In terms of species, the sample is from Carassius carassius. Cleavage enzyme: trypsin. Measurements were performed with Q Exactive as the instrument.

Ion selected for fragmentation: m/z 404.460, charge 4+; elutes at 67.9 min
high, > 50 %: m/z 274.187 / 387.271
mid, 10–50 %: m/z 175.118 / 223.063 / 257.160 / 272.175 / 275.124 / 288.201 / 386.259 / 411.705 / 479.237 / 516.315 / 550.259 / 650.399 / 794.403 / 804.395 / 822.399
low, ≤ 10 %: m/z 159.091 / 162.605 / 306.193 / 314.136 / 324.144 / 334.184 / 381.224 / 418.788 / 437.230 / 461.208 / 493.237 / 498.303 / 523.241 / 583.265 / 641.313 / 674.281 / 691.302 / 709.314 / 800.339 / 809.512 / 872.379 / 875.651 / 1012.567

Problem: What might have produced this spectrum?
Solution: IWHHTFYNELRV (prob. 99%)

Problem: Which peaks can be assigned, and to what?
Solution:
W immonium: 159.091
y2-NH3: 257.160
a2: 272.175
y2: 274.187
int. HH: 275.124
int. WH: 324.144
y3: 387.271
b6^2: 411.705
b3: 437.230
b7^2: 493.237
y4-H2O: 498.303
y4: 516.315
int. HHTF: 523.241
b8^2: 550.259
a6: 794.403
b6-H2O: 804.395
b6: 822.399

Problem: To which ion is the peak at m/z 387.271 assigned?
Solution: The ion at m/z 387.271 is y3, corresponding to the last 3 residues (LRV), charge 1+.

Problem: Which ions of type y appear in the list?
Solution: y2, y3 and y4.

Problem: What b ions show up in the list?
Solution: b3, b6, b7 and b8.